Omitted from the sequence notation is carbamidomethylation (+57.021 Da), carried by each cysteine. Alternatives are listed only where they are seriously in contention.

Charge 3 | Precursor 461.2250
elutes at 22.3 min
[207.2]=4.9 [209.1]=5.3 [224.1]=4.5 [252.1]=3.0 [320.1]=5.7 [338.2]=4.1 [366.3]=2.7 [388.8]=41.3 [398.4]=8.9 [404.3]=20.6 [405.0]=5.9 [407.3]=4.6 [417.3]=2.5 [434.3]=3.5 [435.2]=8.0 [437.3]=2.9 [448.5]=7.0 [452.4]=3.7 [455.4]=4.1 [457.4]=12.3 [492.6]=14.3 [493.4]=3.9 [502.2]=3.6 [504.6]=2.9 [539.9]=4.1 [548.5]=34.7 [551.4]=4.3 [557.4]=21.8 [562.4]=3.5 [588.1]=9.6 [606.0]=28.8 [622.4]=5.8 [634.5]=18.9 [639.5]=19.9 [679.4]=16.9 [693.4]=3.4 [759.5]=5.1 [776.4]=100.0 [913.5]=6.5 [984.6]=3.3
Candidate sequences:
1) NGPEAHPGANYVR (prob. 98%)
Chemical formula: C59H88N20O19
Calculated mass: 1380.6535 Da
Bond coverage: 10 of 12
Measured neutral mass: 1380.653 Da
Stretches of unproven order: Y11-R13
Peak annotations: 252.1 = b3-NH3; 388.8 = y7++; 398.4 = y11-H2O+++ or b4; 404.3 = y11+++; 407.3 = b9-H2O++; 437.3 = y3; 457.4 = y8++; 492.6 = y9++; 548.5 = y10-H2O++; 551.4 = y4; 557.4 = y10++; 606.0 = y11++; 622.4 = y5; 634.5 = y12++; 679.4 = y6; 759.5 = y7-NH3; 776.4 = y7; 913.5 = y8; 984.6 = y9

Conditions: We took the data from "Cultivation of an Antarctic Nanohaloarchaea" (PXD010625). The sample: run type: fraction series; organism: Candidatus Nanohaloarchaeum antarcticus with Halorubrum lacusprofundi (enrichment co-culture); material: cells (whole cell protein extract); extract: SDS-PAGE gel slice, in-gel trypsin digest; fraction: gel slice 95-175 kDa. Digested with trypsin. Mass spectrometer used: Orbitrap Fusion Lumos. MS2 resolution: low (0.5 m/z tolerance).